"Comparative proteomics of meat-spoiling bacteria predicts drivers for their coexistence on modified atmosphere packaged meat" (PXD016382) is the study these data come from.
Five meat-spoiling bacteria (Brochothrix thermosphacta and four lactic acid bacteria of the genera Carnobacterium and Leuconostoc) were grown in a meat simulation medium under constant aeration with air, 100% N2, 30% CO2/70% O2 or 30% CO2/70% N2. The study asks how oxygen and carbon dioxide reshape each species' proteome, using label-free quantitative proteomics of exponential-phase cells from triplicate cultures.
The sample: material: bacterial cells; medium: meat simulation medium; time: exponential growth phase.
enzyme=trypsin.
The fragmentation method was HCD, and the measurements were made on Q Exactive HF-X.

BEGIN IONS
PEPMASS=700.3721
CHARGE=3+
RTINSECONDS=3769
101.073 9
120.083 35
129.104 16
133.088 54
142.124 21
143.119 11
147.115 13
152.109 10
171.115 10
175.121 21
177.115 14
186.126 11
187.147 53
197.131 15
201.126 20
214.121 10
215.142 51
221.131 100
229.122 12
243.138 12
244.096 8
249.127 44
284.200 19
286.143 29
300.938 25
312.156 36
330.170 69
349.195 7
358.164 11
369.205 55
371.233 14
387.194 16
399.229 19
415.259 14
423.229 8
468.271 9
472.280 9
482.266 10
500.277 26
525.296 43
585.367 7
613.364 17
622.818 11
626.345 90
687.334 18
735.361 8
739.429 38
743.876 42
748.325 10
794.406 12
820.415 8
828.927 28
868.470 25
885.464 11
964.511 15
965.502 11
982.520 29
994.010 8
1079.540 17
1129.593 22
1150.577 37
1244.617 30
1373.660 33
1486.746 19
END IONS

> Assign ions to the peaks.
y1+: 175.121
y3+: 369.205
y4+: 468.271
y5+: 525.296
y6+: 626.345
y7+: 739.429
y8+: 868.470
y9+: 982.520
y10+: 1129.593
y11+: 1244.617
y11++: 622.818
y12+: 1373.660
y12++: 687.334
y13+: 1486.746
y13++: 743.876
y15++: 828.927
b2+: 215.142
b3+: 330.170
b5+: 500.277
b6+: 613.364
y9-H2O+: 964.511
y13-NH3++: 735.361
y15-NH3++: 820.415
b2-H2O+: 197.131
b3-H2O+: 312.156
b5-H2O+: 482.266
a2+: 187.147
a5+: 472.280
a6+: 585.367
internal LG-CO: 143.119
internal LG: 171.115
internal DL-CO: 201.126
internal GVG: 214.121
internal DL: 229.122
internal IE: 243.138
internal NE: 244.096
internal LGI: 284.200
internal DLG: 286.143
internal IED: 358.164
internal ITGV: 371.233
internal TDLG: 387.194
internal DLGI: 399.229
imm(F): 120.083

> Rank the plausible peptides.
- LTDLGIIEDFNEITGVGHR [secure]
Probably co-isolated: TFADGLEELFEK, 2+, precursor 699.85. Ions: y1+ 147.115, b2+ 249.127, y3+ 423.229, y6+ 794.406, y9+ 1079.540, y10+ 1150.577